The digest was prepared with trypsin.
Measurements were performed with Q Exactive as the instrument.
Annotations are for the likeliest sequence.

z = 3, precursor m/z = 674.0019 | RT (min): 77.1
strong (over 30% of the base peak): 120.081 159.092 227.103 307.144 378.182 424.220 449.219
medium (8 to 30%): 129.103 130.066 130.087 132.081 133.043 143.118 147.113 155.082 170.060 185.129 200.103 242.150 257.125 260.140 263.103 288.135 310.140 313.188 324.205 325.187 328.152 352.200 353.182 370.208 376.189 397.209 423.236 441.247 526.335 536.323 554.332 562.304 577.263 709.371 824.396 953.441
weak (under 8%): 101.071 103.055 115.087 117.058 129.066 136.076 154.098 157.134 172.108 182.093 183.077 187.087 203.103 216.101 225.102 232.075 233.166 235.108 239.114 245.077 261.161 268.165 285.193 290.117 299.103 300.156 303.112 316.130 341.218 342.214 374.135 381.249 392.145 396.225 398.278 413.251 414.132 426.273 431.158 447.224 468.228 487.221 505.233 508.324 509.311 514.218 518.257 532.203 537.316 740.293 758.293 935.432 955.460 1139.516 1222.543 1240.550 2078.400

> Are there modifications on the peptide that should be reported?
Yes, it bears carbamidomethylation on C17.

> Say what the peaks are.
101.071 (a(1)); 120.081 (immonium F); 129.066 (int. AG); 129.103 (y(1)-H2O); 130.087 (y(1)-NH3); 133.043 (immonium C(cam)); 147.113 (y(1)); 157.134 (int. IA-CO); 159.092 (immonium W); 172.108 (a(2)); 182.093 (b(2)-H2O); 183.077 (b(2)-NH3); 185.129 (int. IA); 200.103 (b(2)); 227.103 (int. PE); 232.075 (int. AC[Carbamidomethyl]); 233.166 (int. FL-CO); 235.108 (int. DF-CO); 239.114 (b(3)-H2O); 242.150 (int. AGI); 245.077 (int. ED); 257.125 (b(3)); 260.140 (int. TW-CO); 261.161 (int. FL); 263.103 (int. DF); 288.135 (int. TW); 290.117 (y(2)-NH3); 303.112 (int. AAC[Carbamidomethyl]); 307.144 (y(2)); 310.140 (int. PET-H2O); 313.188 (int. AGIA); 316.130 (int. WE); 328.152 (int. PET); 342.214 (a(4)); 352.200 (b(4)-H2O); 353.182 (b(4)-NH3); 370.208 (b(4)); 374.135 (int. EDF-H2O); 376.189 (int. DFL); 378.182 (y(3)); 392.145 (int. EDF); 413.251 (a(5)); 423.236 (b(5)-H2O); 424.220 (b(5)-NH3); 431.158 (int. WED); 441.247 (b(5)); 447.224 (int. DFLA); 449.219 (y(4)); 505.233 (int. EDFL); 526.335 (a(6)); 532.203 (int. TWED); 536.323 (b(6)-H2O); 554.332 (b(6)); 562.304 (y(5)); 709.371 (y(6)); 824.396 (y(7)); 935.432 (y(8)-H2O); 953.441 (y(8)); 1139.516 (y(9))

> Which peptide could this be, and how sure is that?
QAGIAIPETWEDFLAAC[Carbamidomethyl]K (0.99)

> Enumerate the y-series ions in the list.
y1, y2, y3, y4, y5, y6, y7, y8 and y9.

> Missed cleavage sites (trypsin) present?
No, none.

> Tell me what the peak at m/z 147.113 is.
The m/z 147.113 peak is y(1), meaning the last residue (K), charge 1+.

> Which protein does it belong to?
Probable sugar-binding periplasmic protein (FUT82_15225, A0A0B7GUY2, Treponema phagedenis), residues 155 to 172.